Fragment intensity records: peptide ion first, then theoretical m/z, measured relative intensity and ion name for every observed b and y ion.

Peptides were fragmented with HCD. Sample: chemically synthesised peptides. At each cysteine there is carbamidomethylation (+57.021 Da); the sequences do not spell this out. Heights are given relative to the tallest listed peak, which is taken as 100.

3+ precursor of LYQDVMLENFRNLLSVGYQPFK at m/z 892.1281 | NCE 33
- 147.113 : 11.7 <y1>
- 277.155 : 28.8 <b2>
- 294.181 : 12.2 <y2>
- 391.234 : 100.0 <y3>
- 405.213 : 11.3 <b3>
- 519.293 : 4.9 <y4>
- 520.240 : 18.2 <b4>
- 619.309 : 9.2 <b5>
- 682.356 : 3.9 <y5>
- 711.399 : 3.6 <y12²⁺>
- 739.377 : 28.9 <y6>
- 784.933 : 5.0 <y13²⁺>
- 838.446 : 8.2 <y7>
- 841.954 : 12.7 <y14²⁺>
- 863.433 : 2.8 <b7>
- 906.476 : 22.9 <y15²⁺>
- 925.478 : 27.4 <y8>
- 963.018 : 26.3 <y16²⁺>
- 1028.538 : 62.2 <y17²⁺>
- 1038.562 : 12.5 <y9>
- 1078.072 : 21.8 <y18²⁺>
- 1135.586 : 41.5 <y19²⁺>
- 1191.102 : 16.6 <b20²⁺>
- 1199.615 : 35.1 <y20²⁺>
- 1281.146 : 5.3 <y21²⁺>

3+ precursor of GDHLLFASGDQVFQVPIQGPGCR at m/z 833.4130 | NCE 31
- 173.056 : 0.8 <b2>
- 175.119 : 2.3 <y1>
- 212.103 : 0.7 <b4²⁺>
- 335.150 : 0.9 <y2>
- 423.199 : 2.0 <b4>
- 442.724 : 15.3 <y8²⁺>
- 489.224 : 4.4 <y4>
- 492.258 : 2.7 <y9²⁺>
- 507.238 : 6.3 <b10²⁺>
- 536.283 : 5.3 <b5>
- 546.245 : 15.2 <y5>
- 571.267 : 22.3 <b11²⁺>
- 620.801 : 14.2 <b12²⁺>
- 674.304 : 10.2 <y6>
- 683.351 : 5.2 <b6>
- 694.336 : 3.6 <b13²⁺>
- 754.388 : 7.0 <b7>
- 758.365 : 3.6 <b14²⁺>
- 787.388 : 4.4 <y7>
- 807.899 : 1.9 <b15²⁺>
- 841.420 : 3.9 <b8>
- 884.441 : 100.0 <y8>
- 898.442 : 1.7 <b9>
- 983.509 : 12.5 <y9>
- 1013.469 : 7.0 <b10>
- 1111.568 : 6.9 <y10>
- 1141.527 : 14.0 <b11>
- 1240.596 : 13.3 <b12>
- 1258.636 : 6.0 <y11>
- 1387.664 : 4.7 <b13>
- 1515.723 : 3.5 <b14>
- 1614.791 : 2.9 <b15>

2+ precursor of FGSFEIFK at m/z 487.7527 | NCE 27
- 147.113 : 10.0 <y1>
- 205.097 : 39.2 <b2>
- 292.129 : 7.7 <b3>
- 294.181 : 20.4 <y2>
- 342.192 : 0.8 <y5²⁺>
- 385.708 : 1.7 <y6²⁺>
- 407.265 : 9.9 <y3>
- 536.308 : 12.0 <y4>
- 568.240 : 2.6 <b5>
- 681.324 : 2.5 <b6>
- 683.376 : 17.5 <y5>
- 770.408 : 59.6 <y6>
- 827.430 : 100.0 <y7>

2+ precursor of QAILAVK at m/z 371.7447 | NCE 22
- 147.113 : 37.8 <y1>
- 200.103 : 7.2 <b2>
- 215.655 : 2.8 <y4²⁺>
- 246.181 : 30.8 <y2>
- 272.197 : 20.2 <y5²⁺>
- 307.715 : 1.6 <y6²⁺>
- 313.187 : 3.1 <b3>
- 317.218 : 100.0 <y3>
- 426.271 : 0.7 <b4>
- 430.302 : 78.2 <y4>
- 497.308 : 1.6 <b5>
- 543.386 : 35.9 <y5>
- 596.377 : 2.2 <b6>
- 614.424 : 11.9 <y6>

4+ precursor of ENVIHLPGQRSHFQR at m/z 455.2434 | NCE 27
- 175.119 : 2.1 <y1>
- 225.627 : 2.1 <y3²⁺>
- 244.093 : 1.6 <b2>
- 297.156 : 6.8 <b5²⁺>
- 303.178 : 2.5 <y2>
- 343.161 : 1.6 <b3>
- 371.528 : 19.5 <y9³⁺>
- 409.223 : 4.1 <y10³⁺>
- 415.723 : 0.6 <y6²⁺>
- 450.246 : 4.8 <y3>
- 454.909 : 40.7 <y11³⁺>
- 479.752 : 2.8 <y7²⁺>
- 492.604 : 18.8 <y12³⁺>
- 508.263 : 11.7 <y8²⁺>
- 525.627 : 10.4 <y13³⁺>
- 556.789 : 100.0 <y9²⁺>
- 563.641 : 4.2 <y14³⁺>
- 593.304 : 3.5 <b5>
- 613.331 : 22.1 <y10²⁺>
- 674.337 : 0.6 <y5>
- 681.861 : 12.4 <y11²⁺>
- 738.403 : 2.4 <y12²⁺>

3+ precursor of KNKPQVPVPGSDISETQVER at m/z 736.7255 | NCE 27
- 175.119 : 8.7 <y1>
- 243.145 : 2.2 <b2>
- 304.162 : 3.2 <y2>
- 348.214 : 1.8 <b6²⁺>
- 371.240 : 4.1 <b3>
- 396.740 : 10.4 <b7²⁺>
- 403.230 : 2.8 <y3>
- 446.274 : 16.3 <b8²⁺>
- 494.801 : 1.8 <b9²⁺>
- 531.289 : 2.8 <y4>
- 566.827 : 2.8 <b11²⁺>
- 624.341 : 10.9 <b12²⁺>
- 632.336 : 10.3 <y5>
- 659.318 : 100.0 <y12²⁺>
- 680.883 : 7.4 <b13²⁺>
- 695.420 : 16.3 <b6>
- 724.399 : 3.1 <b14²⁺>
- 757.378 : 5.1 <y14²⁺>
- 761.379 : 8.7 <y6>
- 788.920 : 2.2 <b15²⁺>
- 792.473 : 3.2 <b7>
- 848.411 : 39.1 <y7>
- 891.541 : 44.0 <b8>
- 903.473 : 1.4 <b17²⁺>
- 919.468 : 3.6 <y17²⁺>
- 961.495 : 10.1 <y8>
- 1040.537 : 2.3 <y19²⁺>
- 1076.522 : 5.2 <y9>
- 1163.554 : 4.7 <y10>
- 1220.575 : 7.1 <y11>
- 1317.628 : 18.1 <y12>

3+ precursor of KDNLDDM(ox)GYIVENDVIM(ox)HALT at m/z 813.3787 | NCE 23
- 120.066 : 34.4 <y1>
- 233.150 : 15.1 <y2>
- 424.676 : 2.6 <b7²⁺>
- 441.246 : 14.4 <y4>
- 453.187 : 6.6 <b8²⁺>
- 471.256 : 4.9 <b4>
- 515.255 : 5.4 <y9²⁺>
- 534.719 : 54.3 <b9²⁺>
- 579.777 : 8.0 <y10²⁺>
- 586.283 : 4.5 <b5>
- 588.281 : 21.9 <y5>
- 591.261 : 65.3 <b10²⁺>
- 629.311 : 8.5 <y11²⁺>
- 640.795 : 45.3 <b11²⁺>
- 685.853 : 3.9 <y12²⁺>
- 701.365 : 35.8 <y6>
- 705.316 : 34.0 <b12²⁺>
- 762.338 : 13.5 <b13²⁺>
- 795.895 : 3.3 <y14²⁺>
- 800.433 : 17.6 <y7>
- 819.851 : 31.1 <b14²⁺>
- 848.345 : 3.4 <b7>
- 869.385 : 21.3 <b15²⁺>
- 905.367 : 24.7 <b8>
- 915.460 : 15.2 <y8>
- 925.927 : 5.3 <b16²⁺>
- 1029.503 : 29.0 <y9>
- 1067.975 : 8.1 <b18²⁺>
- 1068.430 : 66.6 <b9>
- 1103.493 : 100.0 <b19²⁺>
- 1158.546 : 28.1 <y10>
- 1160.035 : 47.2 <b20²⁺>
- 1181.514 : 63.4 <b10>
- 1257.614 : 16.0 <y11>
- 1280.583 : 19.2 <b11>
- 1370.698 : 4.7 <y12>

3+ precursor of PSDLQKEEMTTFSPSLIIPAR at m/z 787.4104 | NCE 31
- 175.119 : 19.3 <y1>
- 185.092 : 20.0 <b2>
- 300.119 : 16.8 <b3>
- 343.209 : 36.4 <y3>
- 413.203 : 5.1 <b4>
- 433.777 : 19.4 <y8²⁺>
- 456.293 : 29.3 <y4>
- 477.293 : 2.6 <y9²⁺>
- 541.262 : 16.3 <b5>
- 569.377 : 34.8 <y5>
- 580.269 : 3.1 <b10²⁺>
- 630.792 : 3.3 <b11²⁺>
- 669.357 : 6.3 <b6>
- 682.461 : 19.9 <y6>
- 769.493 : 28.3 <y7>
- 798.399 : 5.4 <b7>
- 866.546 : 100.0 <y8>
- 927.442 : 6.8 <b8>
- 953.578 : 36.4 <y9>
- 1058.482 : 7.6 <b9>
- 1100.646 : 22.9 <y10>
- 1201.694 : 5.2 <y11>
- 1260.578 : 4.6 <b11>
- 1494.678 : 3.9 <b13>

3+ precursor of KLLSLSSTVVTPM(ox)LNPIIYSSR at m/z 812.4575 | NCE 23
- 175.119 : 2.0 <y1>
- 262.151 : 1.4 <y2>
- 349.183 : 5.5 <y3>
- 355.270 : 1.4 <b3>
- 418.237 : 9.6 <y7²⁺>
- 465.287 : 2.6 <b9²⁺>
- 475.259 : 1.4 <y8²⁺>
- 512.246 : 12.3 <y4>
- 514.821 : 4.1 <b10²⁺>
- 555.386 : 3.1 <b5>
- 565.345 : 13.6 <b11²⁺>
- 613.871 : 1.5 <b12²⁺>
- 625.330 : 9.7 <y5>
- 653.845 : 100.0 <y11²⁺>
- 687.389 : 4.0 <b13²⁺>
- 704.369 : 20.2 <y12²⁺>
- 738.414 : 2.2 <y6>
- 753.903 : 1.3 <y13²⁺>
- 800.953 : 2.6 <b15²⁺>
- 803.437 : 3.5 <y14²⁺>
- 830.498 : 4.5 <b8>
- 835.467 : 48.9 <y7>
- 849.479 : 1.8 <b16²⁺>
- 929.567 : 17.9 <b9>
- 949.510 : 19.0 <y8>
- 1028.635 : 23.8 <b10>
- 1062.594 : 10.1 <y9>
- 1129.683 : 48.4 <b11>
- 1209.630 : 3.4 <y10>
- 1306.682 : 30.1 <y11>
- 1373.771 : 2.2 <b13>
- 1407.730 : 2.6 <y12>
- 1600.898 : 2.0 <b15>

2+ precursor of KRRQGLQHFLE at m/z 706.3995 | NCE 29
- 148.060 : 27.4 <y1>
- 261.145 : 17.6 <y2>
- 285.203 : 6.4 <b2>
- 434.267 : 7.0 <b7²⁺>
- 441.304 : 13.3 <b3>
- 502.797 : 40.1 <b8²⁺>
- 545.272 : 32.1 <y4>
- 576.331 : 65.0 <b9²⁺>
- 632.873 : 100.0 <b10²⁺>
- 673.330 : 8.7 <y5>
- 739.469 : 7.5 <b6>
- 843.436 : 11.9 <y7>
- 867.527 : 11.0 <b7>
- 971.495 : 9.2 <y8>
- 1127.596 : 21.0 <y9>

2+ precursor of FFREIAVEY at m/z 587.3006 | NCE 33
- 182.081 : 88.2 <y1>
- 290.648 : 0.2 <b4²⁺>
- 295.144 : 1.2 <b2>
- 311.124 : 7.8 <y2>
- 347.190 : 1.5 <b5²⁺>
- 382.708 : 3.4 <b6²⁺>
- 410.192 : 0.9 <y3>
- 432.242 : 0.6 <b7²⁺>
- 451.245 : 7.5 <b3>
- 481.229 : 0.3 <y4>
- 496.764 : 0.4 <b8²⁺>
- 580.288 : 12.6 <b4>
- 693.372 : 16.9 <b5>
- 764.409 : 100.0 <b6>
- 863.477 : 75.2 <b7>
- 879.457 : 4.9 <y7>
- 992.520 : 49.0 <b8>
- 1026.526 : 1.0 <y8>